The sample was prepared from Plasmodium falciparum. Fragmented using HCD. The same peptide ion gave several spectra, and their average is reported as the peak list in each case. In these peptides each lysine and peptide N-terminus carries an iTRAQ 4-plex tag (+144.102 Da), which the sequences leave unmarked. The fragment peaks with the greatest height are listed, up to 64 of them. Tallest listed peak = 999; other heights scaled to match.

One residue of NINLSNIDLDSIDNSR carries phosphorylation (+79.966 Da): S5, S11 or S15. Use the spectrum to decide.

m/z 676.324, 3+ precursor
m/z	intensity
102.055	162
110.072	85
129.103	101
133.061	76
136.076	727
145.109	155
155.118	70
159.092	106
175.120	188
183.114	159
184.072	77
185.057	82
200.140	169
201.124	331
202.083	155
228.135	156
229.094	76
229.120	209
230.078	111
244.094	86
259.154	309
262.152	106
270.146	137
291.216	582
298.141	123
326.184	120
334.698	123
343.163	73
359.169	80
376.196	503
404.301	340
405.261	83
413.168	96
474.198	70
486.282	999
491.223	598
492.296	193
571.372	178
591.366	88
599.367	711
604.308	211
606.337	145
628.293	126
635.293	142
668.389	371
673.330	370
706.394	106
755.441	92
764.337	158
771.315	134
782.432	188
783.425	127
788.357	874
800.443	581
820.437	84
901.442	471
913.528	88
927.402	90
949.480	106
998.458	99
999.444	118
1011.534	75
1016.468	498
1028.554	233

Ion evidence (y_2 at 262.152, y_3 at 376.196 and y_5 at 604.308) fits S11, not S15. A modification at S11 accounts for b_6 at 800.443, b_7 at 913.528 and b_8 at 1028.554, whereas one at S5 does not. The site is S11, and the peptide is written NINLSNIDLDS(ph)IDNSR.

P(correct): 0.99
Explained peaks:
y_1 +R 175.120
y_2 +S 262.152
y_3 +N 376.196
y_4 +D 491.223
y_5 +I 604.308
b_1 +N 259.154
b_3 +IN 486.282
b_4 +L 599.367
b_6 +SN 800.443
b_7 +I 913.528
b_8 +D 1028.554
y_3-NH3 359.169
y_4-NH3 474.198
y_6-H3PO4 673.330
y_7-H3PO4 788.357
y_8-H3PO4 901.442
y_9-H3PO4 1016.468
b_5-H2O 668.389
b_6-H2O 782.432
b_8-NH3 1011.534
a_4 571.372
int. LS-H2O 183.114
int. SN-H2O 184.072
int. IN-CO 200.140
int. LS 201.124
int. SN 202.083
int. IN 228.135
int. ID 229.120
int. DN 230.078
int. NID 343.163
tag ion 145.109
b_6-H2O M+1 783.425